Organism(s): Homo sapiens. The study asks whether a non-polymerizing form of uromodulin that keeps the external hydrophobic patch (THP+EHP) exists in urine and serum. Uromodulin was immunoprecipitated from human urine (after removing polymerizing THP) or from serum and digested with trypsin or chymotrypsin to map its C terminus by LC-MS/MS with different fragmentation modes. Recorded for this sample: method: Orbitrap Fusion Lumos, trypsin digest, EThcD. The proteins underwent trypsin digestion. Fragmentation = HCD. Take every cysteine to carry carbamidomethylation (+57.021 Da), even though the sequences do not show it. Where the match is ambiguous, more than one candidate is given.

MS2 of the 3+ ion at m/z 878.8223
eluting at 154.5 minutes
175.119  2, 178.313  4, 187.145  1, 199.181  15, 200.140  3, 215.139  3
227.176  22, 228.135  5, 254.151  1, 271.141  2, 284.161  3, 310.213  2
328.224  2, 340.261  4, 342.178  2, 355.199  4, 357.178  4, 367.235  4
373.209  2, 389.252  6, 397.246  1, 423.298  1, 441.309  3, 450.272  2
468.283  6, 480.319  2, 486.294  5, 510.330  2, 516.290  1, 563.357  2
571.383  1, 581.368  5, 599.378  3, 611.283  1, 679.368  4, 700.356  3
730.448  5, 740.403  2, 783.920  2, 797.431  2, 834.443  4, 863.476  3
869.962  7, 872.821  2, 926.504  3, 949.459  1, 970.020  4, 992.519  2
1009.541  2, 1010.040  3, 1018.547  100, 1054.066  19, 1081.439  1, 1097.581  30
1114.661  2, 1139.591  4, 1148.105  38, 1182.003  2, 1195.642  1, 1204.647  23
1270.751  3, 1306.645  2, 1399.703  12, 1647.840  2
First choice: LLLTSAPSLATSPAFRYDLLDLTR
Probability: 99%
Mods: none
Calculated monoisotopic mass: 2633.4429 Da
Source protein: Alpha-N-acetylglucosaminidase (NAGLU, P54802)
Position in protein: 542-565
Neutral mass: 2633.445 Da
Residues the ladder does not order: P13-D18, L19-D21, L22-T23
Peak assignments:
y1+ 175.119
LT-CO internal 187.145
a2+ 199.181
LT internal 215.139
b2+ 227.176
LLT-H2O internal 310.213
LLT internal 328.224
b3+ 340.261
TSAP internal 357.178
LTSA internal 373.209
y3+ 389.252
b4-H2O+ 423.298
b4+ 441.309
b5-H2O+ 510.330
a6+ 571.383
b6-H2O+ 581.368
b6+ 599.378
y6+ 730.448
y12++ 740.403
y13++ 783.920
y14++ 834.443
y15++ 869.962
p-H2O+++ 872.821
y16++ 926.504
y17++ 970.020
y18-NH3++ 1010.040
y18++ 1018.547
y19++ 1054.066
y20++ 1097.581
y21-NH3++ 1139.591
y21++ 1148.105
y22-H2O++ 1195.642
y22++ 1204.647